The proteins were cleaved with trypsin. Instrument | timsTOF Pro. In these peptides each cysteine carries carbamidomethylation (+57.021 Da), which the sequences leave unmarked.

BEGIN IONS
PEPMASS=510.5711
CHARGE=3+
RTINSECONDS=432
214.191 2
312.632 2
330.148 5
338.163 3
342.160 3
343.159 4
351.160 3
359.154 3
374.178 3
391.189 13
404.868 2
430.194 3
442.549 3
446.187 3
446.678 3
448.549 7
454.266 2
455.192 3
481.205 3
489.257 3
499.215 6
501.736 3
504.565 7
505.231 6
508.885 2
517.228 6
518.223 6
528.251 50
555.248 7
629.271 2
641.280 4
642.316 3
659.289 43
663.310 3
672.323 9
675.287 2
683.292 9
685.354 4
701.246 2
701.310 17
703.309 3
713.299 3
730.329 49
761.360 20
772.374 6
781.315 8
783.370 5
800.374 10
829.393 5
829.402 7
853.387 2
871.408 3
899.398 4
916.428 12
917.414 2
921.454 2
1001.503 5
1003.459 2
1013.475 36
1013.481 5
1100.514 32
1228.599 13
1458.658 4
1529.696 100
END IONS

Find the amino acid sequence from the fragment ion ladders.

The precursor, m/z 510.5711 with charge state 3+, has neutral mass 1528.691 Da.

The y ladder begins at 19.018 (water plus a proton) and is read from the C-terminus:
y? 391.189: +372.171 = tentatively W + W
y? 528.251: +137.062 = H
y? 659.289: +131.038 = M
y? 730.329: +71.040 = A
y? 829.402: +99.073 = V
y? 916.428: +87.026 = S
y? 1013.481: +97.053 = P
y? 1100.514: +87.033 = S
y? 1228.599: +128.085 = K
y? 1458.658: +230.059 = tentatively D + D
From the last y ion to the intact peptide (MH+): 71.04 = A

Take a proton (1.007) as the start and read the b series from the N-terminus:
b? 430.194: +429.187 = a stretch of undetermined residues
b? 517.228: +87.034 = S
b? 701.310: +184.082 = a mass that would fit P + S
b? 800.374: +99.064 = V
b? 871.408: +71.034 = A

These singly charged ions give only part of the sequence: A<230.059>KSPSVAMH<372.171>.

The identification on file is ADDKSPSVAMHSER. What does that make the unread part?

The gap of 230.059 is DD, calculated 230.054.
The gap of 372.171 is SER, calculated 372.176.
Calculated mass 1528.694 Da; observed 1528.691 Da.

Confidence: 99%
Peak identities: 330.148 -> y5²⁺; 342.160 -> b7-H2O²⁺; 351.160 -> b7²⁺; 359.154 -> DDK internal; 391.189 -> y3; 430.194 -> b4; 446.187 -> DDKS internal; 448.549 -> y12³⁺; 499.215 -> b5-H2O; 501.736 -> b10²⁺; 504.565 -> parent-H2O³⁺; 517.228 -> b5; 528.251 -> y4; 641.280 -> y5-H2O; 659.289 -> y5; 663.310 -> y12-H2O²⁺; 672.323 -> y12²⁺; 683.292 -> b7-H2O; 701.310 -> b7; 713.299 -> y6-NH3; 730.329 -> y6; 800.374 -> b8; 829.402 -> y7; 871.408 -> b9; 899.398 -> y8-NH3; 916.428 -> y8; 1013.481 -> y9; 1100.514 -> y10; 1228.599 -> y11; 1458.658 -> y13; 1529.696 -> parent